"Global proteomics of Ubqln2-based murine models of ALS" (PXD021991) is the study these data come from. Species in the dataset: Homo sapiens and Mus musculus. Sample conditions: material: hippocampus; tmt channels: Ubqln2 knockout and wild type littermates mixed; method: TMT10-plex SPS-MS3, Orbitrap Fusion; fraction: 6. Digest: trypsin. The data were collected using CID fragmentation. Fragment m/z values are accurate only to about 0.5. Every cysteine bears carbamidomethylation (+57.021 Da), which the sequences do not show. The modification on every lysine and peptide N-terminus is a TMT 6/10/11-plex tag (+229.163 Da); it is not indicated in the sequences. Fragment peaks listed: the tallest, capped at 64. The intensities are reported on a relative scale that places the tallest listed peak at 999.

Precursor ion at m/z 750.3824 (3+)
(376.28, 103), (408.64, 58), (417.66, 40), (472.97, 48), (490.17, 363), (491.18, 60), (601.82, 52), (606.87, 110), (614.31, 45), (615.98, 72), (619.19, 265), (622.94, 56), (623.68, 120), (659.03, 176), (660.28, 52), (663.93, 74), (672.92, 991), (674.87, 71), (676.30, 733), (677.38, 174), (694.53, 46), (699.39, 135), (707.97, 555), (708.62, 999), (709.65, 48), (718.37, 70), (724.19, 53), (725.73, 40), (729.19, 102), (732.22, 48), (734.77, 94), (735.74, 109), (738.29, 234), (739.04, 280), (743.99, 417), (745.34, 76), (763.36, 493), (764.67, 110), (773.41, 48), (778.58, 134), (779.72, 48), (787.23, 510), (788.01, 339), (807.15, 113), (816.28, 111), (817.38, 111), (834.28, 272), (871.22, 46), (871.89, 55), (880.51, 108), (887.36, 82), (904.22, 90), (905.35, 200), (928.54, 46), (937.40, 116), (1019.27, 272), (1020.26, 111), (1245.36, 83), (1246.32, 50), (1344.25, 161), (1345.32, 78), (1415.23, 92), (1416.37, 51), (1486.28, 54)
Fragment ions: 708.62 -> b12 2+ | 672.92 -> b11 2+ | 676.30 -> y4 | 787.23 -> b14 2+ | 763.36 -> y5 | 743.99 -> b13 2+ | 490.17 -> y2 | 834.28 -> y6 | 1019.27 -> b8 | 619.19 -> y3 | 738.29 -> y12 2+ | 905.35 -> y7 | 677.38 -> y4 M+1 | 699.39 -> b12-H2O 2+ | 623.68 -> b10 2+ | 937.40 -> b17 2+ | 816.28 -> y6-H2O or b15 2+ | 1020.26 -> b8 M+1 | 606.87 -> y10-H2O 2+ | 880.51 -> b16 2+ | 376.28 -> y1 | 729.19 -> y12-NH3 2+ or y12-H2O 2+ | 734.77 -> b13-H2O 2+ | 904.22 -> b7 | 1245.36 -> b10 | 887.36 -> y7-H2O or b7-NH3 | 745.34 -> y5-H2O | 615.98 -> y10 2+ | 491.18 -> y2 M+1 | 1246.32 -> b10 M+1 | 871.22 -> b16-H2O 2+ | 417.66 -> y6 2+
What it could be:
#1 VSTNGSEDPEVAASGENK, 99%
PTMs: only the fixed ones
Chemical formula: C87[13C]8H155N23[15N]2O37
Calculated monoisotopic mass: 2248.1225 Da
Backbone bonds with an ion: 11 of 17
Organism: Mus musculus